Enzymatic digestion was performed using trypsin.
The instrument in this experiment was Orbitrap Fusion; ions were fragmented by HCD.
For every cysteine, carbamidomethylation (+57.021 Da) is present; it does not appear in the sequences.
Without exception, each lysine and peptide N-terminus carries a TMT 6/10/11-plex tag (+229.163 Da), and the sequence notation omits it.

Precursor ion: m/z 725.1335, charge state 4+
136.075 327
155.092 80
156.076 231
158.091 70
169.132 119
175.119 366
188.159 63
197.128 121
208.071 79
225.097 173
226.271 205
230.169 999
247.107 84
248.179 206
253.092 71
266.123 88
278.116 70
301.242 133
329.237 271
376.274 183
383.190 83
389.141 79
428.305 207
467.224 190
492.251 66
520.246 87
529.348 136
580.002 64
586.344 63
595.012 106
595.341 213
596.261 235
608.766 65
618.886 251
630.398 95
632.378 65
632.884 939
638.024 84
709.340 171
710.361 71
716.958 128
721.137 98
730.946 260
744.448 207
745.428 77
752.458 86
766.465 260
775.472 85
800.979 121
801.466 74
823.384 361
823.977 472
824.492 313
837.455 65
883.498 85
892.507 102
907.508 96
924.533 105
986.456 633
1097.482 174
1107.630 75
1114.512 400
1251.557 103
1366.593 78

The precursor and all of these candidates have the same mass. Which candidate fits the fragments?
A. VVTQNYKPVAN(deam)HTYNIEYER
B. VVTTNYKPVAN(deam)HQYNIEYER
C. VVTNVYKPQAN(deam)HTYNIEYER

VVTTNYKPVAN(deam)HQYNIEYER, option B. Matched b and y ions stand at 11 for A, 22 for B and 11 for C.

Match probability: 99%
Assigned peaks: 175.119 y1, 467.224 y3, 596.261 y4, 709.340 y5, 823.384 y6, 986.456 y7, 1114.512 y8, 1251.557 y9, 1366.593 y10, 329.237 b1, 428.305 b2, 529.348 b3, 630.398 b4, 744.448 b5, 907.508 b6, 632.884 b7++, 730.946 b9++, 766.465 b10++, 823.977 b11++, 892.507 b12++, 595.341 b12+++, 638.024 b13+++, 158.091 y1-NH3, 1097.482 y8-NH3, 883.498 b12-H2O++, 301.242 a1, 169.132 internal PV-CO, 197.128 internal PV, 225.097 internal N(deam)H-CO, 253.092 internal N(deam)H, 266.123 internal HQ, 383.190 internal PVAN(deam), 520.246 internal PVAN(deam)H, 136.075 imm(Y), 230.169 whole tag